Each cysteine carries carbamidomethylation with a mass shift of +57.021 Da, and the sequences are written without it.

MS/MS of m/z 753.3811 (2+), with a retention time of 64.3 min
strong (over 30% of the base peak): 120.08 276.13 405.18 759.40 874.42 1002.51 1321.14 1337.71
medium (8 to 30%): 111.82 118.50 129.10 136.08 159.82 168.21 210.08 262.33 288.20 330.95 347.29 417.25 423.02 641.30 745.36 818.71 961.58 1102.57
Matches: {"FQEVKDVQDELR": "99%"}
Modified residues: none | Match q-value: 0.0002 | Observed mass: 1504.748 Da
Labelled peaks: 120.08 is imm(F) | 276.13 is b2 | 288.20 is y2 | 405.18 is b3 | 417.25 is y3 | 759.40 is y6 | 874.42 is y7 | 1002.51 is y8

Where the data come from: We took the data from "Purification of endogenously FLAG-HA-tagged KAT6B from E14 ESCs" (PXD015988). The sample was sourced from Mus musculus. Sample details: strain: E14 embryonic stem cells; material: nuclear extract; genotype: endogenous N-terminal FLAG-HA-tagged Kat6b; treatment: FLAG affinity purification, bait KAT6B; extract: anti-FLAG pull-down eluate, in-gel trypsin digest. Digestion protease: trypsin. Fragmentation was carried out by HCD, with Orbitrap Fusion Lumos as the instrument.